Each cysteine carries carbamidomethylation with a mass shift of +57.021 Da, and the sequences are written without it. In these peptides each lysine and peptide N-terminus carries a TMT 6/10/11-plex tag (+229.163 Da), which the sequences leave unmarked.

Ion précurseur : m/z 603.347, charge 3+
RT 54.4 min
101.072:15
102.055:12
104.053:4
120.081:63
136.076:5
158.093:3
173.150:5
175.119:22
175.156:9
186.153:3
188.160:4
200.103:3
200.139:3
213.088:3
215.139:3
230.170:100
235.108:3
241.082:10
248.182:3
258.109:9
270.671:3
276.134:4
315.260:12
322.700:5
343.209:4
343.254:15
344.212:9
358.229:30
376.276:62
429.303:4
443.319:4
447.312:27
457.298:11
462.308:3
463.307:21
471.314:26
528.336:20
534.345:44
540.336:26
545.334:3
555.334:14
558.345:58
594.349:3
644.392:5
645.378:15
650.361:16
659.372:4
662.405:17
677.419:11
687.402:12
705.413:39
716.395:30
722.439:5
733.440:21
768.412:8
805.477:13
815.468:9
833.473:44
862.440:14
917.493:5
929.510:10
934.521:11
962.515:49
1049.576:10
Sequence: QLSFQEIAQSAK (99%)
PTMs: only the fixed ones; Molecular formula: C75[13C]8H136N18[15N]2O24; Intensity explained: 71%; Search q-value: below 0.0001; Organism: Danio rerio; Precursor neutral mass: 1807.019 Da
Explained peaks: 101.072 [Imm-Q], 102.055 [Imm-E], 120.081 [Imm-F], 200.103 [AQ internal], 230.170 [cleaved tag], 235.108 [SF internal], 258.109 [QE internal], 276.134 [FQ internal], 322.700 [y(4)-18^2+], 358.229 [b(1)], 376.276 [y(1)], 429.303 [y(2)-18], 443.319 [a(2)], 447.312 [y(2)], 471.314 [b(2)], 534.345 [y(3)], 540.336 [b(3)-18], 558.345 [b(3)], 644.392 [y(4)-18], 645.378 [y(4)-17], 662.405 [y(4)], 677.419 [a(4)], 687.402 [b(4)-18], 705.413 [b(4)], 733.440 [y(5)], 805.477 [a(5)], 815.468 [b(5)-18], 833.473 [b(5)], 934.521 [a(6)], 962.515 [b(6)]
Another precursor seems to contribute: NLAMGVNLSSMSK/3 at m/z 604.00, with 457.298 [b(2)], 463.307 [y(2)], 528.336 [b(3)], 594.349 [y(3)], 659.372 [b(4)], 716.395 [b(5)], 768.412 [y(5)], 929.510 [b(7)]

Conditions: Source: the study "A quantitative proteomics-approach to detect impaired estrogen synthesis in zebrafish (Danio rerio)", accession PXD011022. The origin of the sample is Danio rerio. Sample details: material: testis; time: 21 days exposure. Protease for the digest: trypsin. What were the spectra measured on? Q Exactive.